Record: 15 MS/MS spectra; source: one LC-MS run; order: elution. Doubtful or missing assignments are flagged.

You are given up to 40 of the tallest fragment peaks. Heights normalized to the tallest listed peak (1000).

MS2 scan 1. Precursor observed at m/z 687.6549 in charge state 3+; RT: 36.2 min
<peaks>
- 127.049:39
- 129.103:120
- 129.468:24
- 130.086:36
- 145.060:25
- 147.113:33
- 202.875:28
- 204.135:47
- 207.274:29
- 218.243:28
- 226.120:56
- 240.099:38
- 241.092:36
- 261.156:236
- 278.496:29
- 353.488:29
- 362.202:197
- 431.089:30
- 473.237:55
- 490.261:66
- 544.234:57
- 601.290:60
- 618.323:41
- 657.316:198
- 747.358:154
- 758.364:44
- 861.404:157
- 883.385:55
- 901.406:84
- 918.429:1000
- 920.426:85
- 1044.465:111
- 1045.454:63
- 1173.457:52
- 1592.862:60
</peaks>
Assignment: NKDDAITGN[Deamidated]GGVGNEQQTGGK (confidence 0.90)
Precursor mass error: +1.1 ppm
Fragment matches: y_9+ = 918.43, y_3+ = 261.16, b_6+ = 657.32, y_4+ = 362.20, y_8+ = 861.40, y_7+ = 747.36, y_1-H2O+ = 129.10, b_11+ = 1044.47, b_19-H2O++ = 920.43, y_9-NH3+ = 901.41, y_5+ = 490.26, y_6-NH3+ = 601.29, b_5+ = 544.23, b_2-NH3+ = 226.12, y_5-NH3+ = 473.24, y_2+ = 204.14, b_7+ = 758.36, y_6+ = 618.32, y_1-NH3+ = 130.09, y_1+ = 147.11

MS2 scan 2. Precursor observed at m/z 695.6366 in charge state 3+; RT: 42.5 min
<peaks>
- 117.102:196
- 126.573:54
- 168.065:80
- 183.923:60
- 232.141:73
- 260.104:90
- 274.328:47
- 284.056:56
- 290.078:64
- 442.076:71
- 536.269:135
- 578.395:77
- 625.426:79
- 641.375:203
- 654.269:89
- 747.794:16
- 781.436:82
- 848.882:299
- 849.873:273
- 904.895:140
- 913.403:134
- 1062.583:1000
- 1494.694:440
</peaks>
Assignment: VC[Carbamidomethyl]ESN[Deamidated]GGYC[Carbamidomethyl]QC[Carbamidomethyl]KPNVVGR (confidence 0.70)
Fragment matches: y_13+ = 1494.69, y_15++ = 848.88, y_6+ = 641.38, y_16-NH3++ = 904.90, y_16++ = 913.40, b_2+ = 260.10, y_2+ = 232.14

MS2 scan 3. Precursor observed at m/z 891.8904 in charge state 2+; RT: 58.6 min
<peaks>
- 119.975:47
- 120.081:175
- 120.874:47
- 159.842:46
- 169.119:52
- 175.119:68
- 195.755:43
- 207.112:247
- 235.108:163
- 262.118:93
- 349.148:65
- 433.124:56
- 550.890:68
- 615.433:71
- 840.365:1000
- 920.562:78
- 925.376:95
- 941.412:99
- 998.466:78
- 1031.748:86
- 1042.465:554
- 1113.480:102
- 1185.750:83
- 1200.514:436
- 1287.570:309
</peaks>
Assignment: SFNFSSATTPNM[Dioxidation]YQR (confidence 0.85)
Precursor mass error: -0.9 ppm
Fragment matches: y_6+ = 840.37, y_8+ = 1042.47, y_10+ = 1200.51, y_11+ = 1287.57, a_2+ = 207.11, imm F = 120.08, b_2+ = 235.11, y_9+ = 1113.48, y_7+ = 941.41, int. FN = 262.12, y_1+ = 175.12, b_3+ = 349.15

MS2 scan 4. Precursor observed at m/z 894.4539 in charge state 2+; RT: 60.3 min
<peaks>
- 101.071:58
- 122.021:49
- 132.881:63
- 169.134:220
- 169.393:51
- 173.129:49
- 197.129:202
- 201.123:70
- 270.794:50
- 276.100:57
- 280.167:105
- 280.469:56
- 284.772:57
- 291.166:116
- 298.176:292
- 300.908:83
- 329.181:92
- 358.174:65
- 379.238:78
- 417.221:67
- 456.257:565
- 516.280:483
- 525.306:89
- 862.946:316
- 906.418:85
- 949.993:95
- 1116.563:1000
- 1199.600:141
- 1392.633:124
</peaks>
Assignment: PVTVQM[Oxidation]PLEFNPQSGK (confidence 0.90)
Precursor mass error: +0.5 ppm
Fragment matches: y_10+ = 1116.56, y_5+ = 516.28, b_3+ = 298.18, a_2+ = 169.13, b_2+ = 197.13, y_11-CH4SO+ = 1199.60, y_3+ = 291.17, b_3-H2O+ = 280.17, int. TVQ = 329.18, b_5+ = 525.31, y_8+ = 906.42, b_4-H2O+ = 379.24, int. VT = 201.12, imm Q = 101.07, int. QM[Oxidation] = 276.10, int. VT-CO = 173.13

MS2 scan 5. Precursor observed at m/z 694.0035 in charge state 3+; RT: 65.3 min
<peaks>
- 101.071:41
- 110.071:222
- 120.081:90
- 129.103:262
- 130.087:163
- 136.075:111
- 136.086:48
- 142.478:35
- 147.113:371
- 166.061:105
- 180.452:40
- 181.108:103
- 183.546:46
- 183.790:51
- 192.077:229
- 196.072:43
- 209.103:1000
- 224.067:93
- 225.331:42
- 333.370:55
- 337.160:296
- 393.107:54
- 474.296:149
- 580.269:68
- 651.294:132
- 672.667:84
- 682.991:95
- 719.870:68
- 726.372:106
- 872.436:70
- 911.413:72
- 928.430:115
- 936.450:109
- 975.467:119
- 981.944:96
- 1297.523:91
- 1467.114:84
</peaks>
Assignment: AHQGWALDQVTM[Oxidation]HN[Deamidated]DVLK (confidence 0.85)
Precursor mass error: +2.1 ppm
Fragment matches: b_2+ = 209.10, y_1+ = 147.11, b_3+ = 337.16, y_1-H2O+ = 129.10, imm H = 110.07, y_1-NH3+ = 130.09, y_4+ = 474.30, b_6+ = 651.29, y_16++ = 936.45, y_6+ = 726.37, a_2+ = 181.11, parent-CH4SO+++ = 672.67, y_15++ = 872.44, b_5+ = 580.27, imm Q = 101.07

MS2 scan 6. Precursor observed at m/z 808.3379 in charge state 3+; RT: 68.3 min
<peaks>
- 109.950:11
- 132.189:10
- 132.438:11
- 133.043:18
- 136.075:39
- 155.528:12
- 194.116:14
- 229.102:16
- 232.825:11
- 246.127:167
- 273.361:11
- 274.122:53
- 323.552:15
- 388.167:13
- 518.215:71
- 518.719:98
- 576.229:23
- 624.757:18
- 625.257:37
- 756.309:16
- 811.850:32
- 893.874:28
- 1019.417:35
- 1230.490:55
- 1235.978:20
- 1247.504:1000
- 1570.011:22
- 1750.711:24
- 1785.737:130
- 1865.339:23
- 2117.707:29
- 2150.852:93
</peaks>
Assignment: C[Carbamidomethyl]LNSYYIFDPN[Deamidated]GRDENC[Carbamidomethyl]ER (confidence 0.85)
Precursor mass error: -1.5 ppm
Fragment matches: y_10+ = 1247.50, a_2+ = 246.13, y_14+ = 1785.74, y_8++ = 518.22, y_10-NH3+ = 1230.49, b_2+ = 274.12, imm Y = 136.08, y_13++ = 811.85, a_1+ = 133.04, b_3+ = 388.17

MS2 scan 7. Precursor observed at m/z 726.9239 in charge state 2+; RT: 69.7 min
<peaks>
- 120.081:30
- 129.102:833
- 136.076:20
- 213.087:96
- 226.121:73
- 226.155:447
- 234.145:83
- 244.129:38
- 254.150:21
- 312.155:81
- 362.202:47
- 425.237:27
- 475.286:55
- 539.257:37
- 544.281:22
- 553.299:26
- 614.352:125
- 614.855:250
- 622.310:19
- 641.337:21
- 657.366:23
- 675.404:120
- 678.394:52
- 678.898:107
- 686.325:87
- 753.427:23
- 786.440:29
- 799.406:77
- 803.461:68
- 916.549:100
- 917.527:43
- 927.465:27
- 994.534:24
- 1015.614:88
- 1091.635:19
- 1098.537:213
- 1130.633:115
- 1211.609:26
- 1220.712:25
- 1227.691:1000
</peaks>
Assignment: PKPDVLQSILQSK (confidence 0.99)
Precursor mass error: -1.1 ppm
Fragment matches: y_11+ = 1227.69, y_1-H2O+ = 129.10, b_2+ = 226.16, y_11++ = 614.35, y_6+ = 675.40, y_10+ = 1130.63, y_8+ = 916.55, int. PD = 213.09, y_9+ = 1015.61, y_2+ = 234.15, int. PDV = 312.16, y_7+ = 803.46, y_4+ = 475.29, y_12++ = 678.39, y_3+ = 362.20, y_7-NH3+ = 786.44, int. PDVL = 425.24, int. PDVLQ = 553.30, b_10+ = 1091.64

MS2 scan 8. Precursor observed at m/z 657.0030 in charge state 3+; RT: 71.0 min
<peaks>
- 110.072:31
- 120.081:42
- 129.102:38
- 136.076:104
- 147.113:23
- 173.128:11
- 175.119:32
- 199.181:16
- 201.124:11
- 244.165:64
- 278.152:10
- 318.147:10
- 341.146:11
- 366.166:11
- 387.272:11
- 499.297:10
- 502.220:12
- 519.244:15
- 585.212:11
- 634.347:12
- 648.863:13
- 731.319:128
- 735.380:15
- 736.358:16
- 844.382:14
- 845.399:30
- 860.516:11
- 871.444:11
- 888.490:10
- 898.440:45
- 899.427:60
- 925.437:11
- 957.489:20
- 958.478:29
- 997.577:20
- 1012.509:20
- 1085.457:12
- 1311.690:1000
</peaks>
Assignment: HVLVN[Deamidated]DGYILLPDQEDK (confidence 0.70)
Fragment matches: y_6+ = 731.32, imm Y = 136.08, b_8+ = 899.43, y_1-H2O+ = 129.10, imm H = 110.07, y_1+ = 147.11, y_8+ = 957.49, b_9+ = 1012.51, b_7+ = 736.36, y_4+ = 519.24, y_4-NH3+ = 502.22, int. PDQED = 585.21, y_6++ = 366.17, int. PDQ = 341.15

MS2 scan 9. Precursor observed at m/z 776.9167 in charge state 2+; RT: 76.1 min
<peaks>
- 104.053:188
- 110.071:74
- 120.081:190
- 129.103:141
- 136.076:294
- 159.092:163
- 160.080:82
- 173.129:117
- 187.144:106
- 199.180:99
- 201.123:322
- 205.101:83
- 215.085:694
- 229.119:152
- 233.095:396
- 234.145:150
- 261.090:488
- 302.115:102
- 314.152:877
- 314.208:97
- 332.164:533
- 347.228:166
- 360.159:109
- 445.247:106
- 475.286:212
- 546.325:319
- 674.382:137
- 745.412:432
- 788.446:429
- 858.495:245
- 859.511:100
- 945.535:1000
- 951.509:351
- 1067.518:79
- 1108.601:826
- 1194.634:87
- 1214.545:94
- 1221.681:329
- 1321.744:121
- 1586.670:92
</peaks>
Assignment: MTVLYSLAQAQLSK (confidence 0.90)
Precursor mass error: -9.2 ppm
Fragment matches: y_9+ = 945.54, b_3-H2O+ = 314.15, y_10+ = 1108.60, b_2-H2O+ = 215.09, b_3+ = 332.16, y_7+ = 745.41, b_2+ = 233.10, y_11+ = 1221.68, int. TV = 201.12, y_5+ = 546.33, imm Y = 136.08, y_8+ = 858.50, y_4+ = 475.29, imm M = 104.05, y_3+ = 347.23, y_2+ = 234.15, y_1-H2O+ = 129.10, y_6+ = 674.38, int. TV-CO = 173.13, b_4+ = 445.25, int. TVL = 314.21, a_2+ = 205.10

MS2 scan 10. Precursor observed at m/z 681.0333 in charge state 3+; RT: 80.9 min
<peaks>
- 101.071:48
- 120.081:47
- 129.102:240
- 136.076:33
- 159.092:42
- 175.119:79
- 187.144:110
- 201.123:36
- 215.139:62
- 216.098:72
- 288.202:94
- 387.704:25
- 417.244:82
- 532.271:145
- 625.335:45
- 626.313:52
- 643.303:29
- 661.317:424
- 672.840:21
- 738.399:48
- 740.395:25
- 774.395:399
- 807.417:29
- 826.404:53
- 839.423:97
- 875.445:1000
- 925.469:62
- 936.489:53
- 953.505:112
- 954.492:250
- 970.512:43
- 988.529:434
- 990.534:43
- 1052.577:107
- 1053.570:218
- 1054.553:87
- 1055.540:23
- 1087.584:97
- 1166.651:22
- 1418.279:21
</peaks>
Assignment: KPPN[Deamidated]STISQVLTIEDELR (confidence 0.95)
Precursor mass error: +2.0 ppm
Fragment matches: y_7+ = 875.45, y_8+ = 988.53, y_5+ = 661.32, y_6+ = 774.40, b_9+ = 954.49, y_4+ = 532.27, int. TI-CO = 187.14, y_9+ = 1087.58, y_2+ = 288.20, y_3+ = 417.24, y_1+ = 175.12, int. SQ = 216.10, b_17-NH3++ = 925.47, int. TI = 215.14, b_9-H2O+ = 936.49, b_6+ = 626.31, imm Q = 101.07, b_12-H2O++ = 625.34, y_8-H2O+ = 970.51, int. IS = 201.12, y_5-H2O+ = 643.30, y_6++ = 387.70, b_11+ = 1166.65

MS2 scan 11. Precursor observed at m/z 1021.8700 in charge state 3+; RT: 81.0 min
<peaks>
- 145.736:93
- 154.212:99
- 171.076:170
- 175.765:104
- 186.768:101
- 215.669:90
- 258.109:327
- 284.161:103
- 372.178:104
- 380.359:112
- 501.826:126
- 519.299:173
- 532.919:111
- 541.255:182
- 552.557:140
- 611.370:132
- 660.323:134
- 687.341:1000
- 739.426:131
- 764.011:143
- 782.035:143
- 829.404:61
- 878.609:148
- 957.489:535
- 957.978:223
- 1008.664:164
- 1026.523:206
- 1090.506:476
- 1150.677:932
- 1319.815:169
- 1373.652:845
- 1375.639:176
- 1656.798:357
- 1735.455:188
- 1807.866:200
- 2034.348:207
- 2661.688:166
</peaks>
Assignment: RGLLGNAGLQGLP[Oxidation]GSP[Oxidation]GIP[Oxidation]GLP[Oxidation]GM[Oxidation]IGEIGER (confidence 0.35)
Fragment matches: y_13++ = 687.34, b_12+ = 1150.68, y_13+ = 1373.65, y_10+ = 1090.51, y_16+ = 1656.80, int. P[Oxidation]GS = 258.11, y_10-CH4SO+ = 1026.52, b_11++ = 519.30, int. P[Oxidation]G = 171.08, y_6+ = 660.32, b_6+ = 611.37, b_8+ = 739.43, int. GLP[Oxidation] = 284.16

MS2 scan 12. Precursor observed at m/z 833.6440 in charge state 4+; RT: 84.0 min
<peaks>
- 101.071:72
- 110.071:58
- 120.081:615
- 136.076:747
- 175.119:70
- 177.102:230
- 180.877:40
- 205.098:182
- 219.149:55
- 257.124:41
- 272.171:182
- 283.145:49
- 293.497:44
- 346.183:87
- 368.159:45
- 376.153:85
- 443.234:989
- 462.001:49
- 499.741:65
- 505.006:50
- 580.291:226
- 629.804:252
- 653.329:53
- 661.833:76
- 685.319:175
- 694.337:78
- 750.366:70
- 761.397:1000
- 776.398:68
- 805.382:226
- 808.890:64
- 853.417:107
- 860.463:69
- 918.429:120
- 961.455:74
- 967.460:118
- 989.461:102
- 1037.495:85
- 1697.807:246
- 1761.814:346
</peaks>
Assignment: GFYSLERPGDFSTIM[Oxidation]DIQMLSAM[Dioxidation]IHPGGGR (confidence 0.20); else GFYSLERP[Oxidation]GDFSTIMDIQM[Dioxidation]LSAMIHPGGGR (confidence 0.10); else GFYSLERPGDFSTIM[Oxidation]DIQM[Dioxidation]LSAMIHPGGGR (confidence 0.05)
Fragment matches, taking the likeliest candidate: y_5+ = 443.23, imm Y = 136.08, imm F = 120.08, y_16+ = 1761.81, y_12++ = 629.80, y_16-CH4SO+ = 1697.81, a_2+ = 177.10, y_6+ = 580.29, b_2+ = 205.10, y_13-NH3++ = 685.32, b_7+ = 853.42, y_4+ = 346.18, int. IM[Oxidation]D = 376.15, imm Q = 101.07, y_14++ = 750.37, y_1+ = 175.12, imm H = 110.07, b_3+ = 368.16

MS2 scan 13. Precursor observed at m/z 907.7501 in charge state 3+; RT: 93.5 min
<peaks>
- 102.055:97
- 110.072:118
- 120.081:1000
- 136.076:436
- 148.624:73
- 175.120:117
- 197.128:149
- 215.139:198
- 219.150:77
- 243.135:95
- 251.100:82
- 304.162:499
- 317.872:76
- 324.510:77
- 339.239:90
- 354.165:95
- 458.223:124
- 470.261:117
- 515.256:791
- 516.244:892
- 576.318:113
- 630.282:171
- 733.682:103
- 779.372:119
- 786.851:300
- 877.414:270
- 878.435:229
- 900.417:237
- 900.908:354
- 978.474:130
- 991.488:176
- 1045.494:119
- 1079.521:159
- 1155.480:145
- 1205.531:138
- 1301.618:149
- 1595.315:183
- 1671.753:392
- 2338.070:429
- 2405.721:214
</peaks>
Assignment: ELESC[Carbamidomethyl]FPIKDTVFDYFVDPN[Deamidated]ER (confidence 0.80)
Fragment matches: imm F = 120.08, y_4+ = 516.24, y_2+ = 304.16, imm Y = 136.08, y_7+ = 877.41, a_2+ = 215.14, y_16++ = 978.47, y_1+ = 175.12, a_1+ = 102.06, b_3-H2O+ = 354.17, b_2+ = 243.14, int. PIK = 339.24

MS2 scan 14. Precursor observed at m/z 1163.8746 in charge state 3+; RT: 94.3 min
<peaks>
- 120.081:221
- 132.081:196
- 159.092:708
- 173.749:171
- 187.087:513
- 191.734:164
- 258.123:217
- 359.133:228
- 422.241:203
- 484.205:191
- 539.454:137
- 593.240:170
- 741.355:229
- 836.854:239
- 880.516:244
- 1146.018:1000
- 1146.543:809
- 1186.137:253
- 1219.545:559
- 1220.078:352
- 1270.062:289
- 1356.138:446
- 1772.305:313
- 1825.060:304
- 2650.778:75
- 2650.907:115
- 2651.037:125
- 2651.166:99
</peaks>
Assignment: AWNGWYATTFPEQEDLVGEWN[Deamidated]DKLTDFQK (confidence 0.50)
Fragment matches: y_19++ = 1146.54, imm W = 159.09, y_20++ = 1220.08, y_12++ = 741.36, imm F = 120.08, b_2+ = 258.12, y_3+ = 422.24, int. PEQE = 484.21

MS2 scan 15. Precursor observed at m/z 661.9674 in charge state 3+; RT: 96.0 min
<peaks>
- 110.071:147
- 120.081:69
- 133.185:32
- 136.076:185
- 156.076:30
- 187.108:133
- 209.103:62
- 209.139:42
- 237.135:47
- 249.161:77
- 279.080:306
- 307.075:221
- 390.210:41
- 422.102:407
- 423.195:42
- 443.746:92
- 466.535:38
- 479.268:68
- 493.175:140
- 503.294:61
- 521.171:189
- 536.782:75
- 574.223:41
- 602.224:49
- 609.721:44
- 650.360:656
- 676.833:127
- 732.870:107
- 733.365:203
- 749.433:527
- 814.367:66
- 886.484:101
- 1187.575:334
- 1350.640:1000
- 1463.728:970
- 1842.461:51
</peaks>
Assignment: C[Pyro-carbamidomethyl]YDVLYDDAHVFLQSR (confidence 0.75)
Fragment matches: y_11+ = 1350.64, y_12+ = 1463.73, y_5+ = 650.36, y_6+ = 749.43, b_3+ = 422.10, y_10+ = 1187.58, a_2+ = 279.08, b_2+ = 307.08, b_4+ = 521.17, imm Y = 136.08, imm H = 110.07, a_4+ = 493.18, y_7+ = 886.48, y_7++ = 443.75, y_9++ = 536.78, imm F = 120.08, y_8++ = 479.27, int. AH = 209.10, y_4+ = 503.29, int. HV = 237.14, int. HV-CO = 209.14, y_3+ = 390.21

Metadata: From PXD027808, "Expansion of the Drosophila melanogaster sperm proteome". Sample: Drosophila melanogaster. Experimental condition: strain: w1118; material: sperm from seminal vesicles; time: 7 days old; medium: cornmeal medium. Protease: trypsin. Instrument of acquisition: Q Exactive.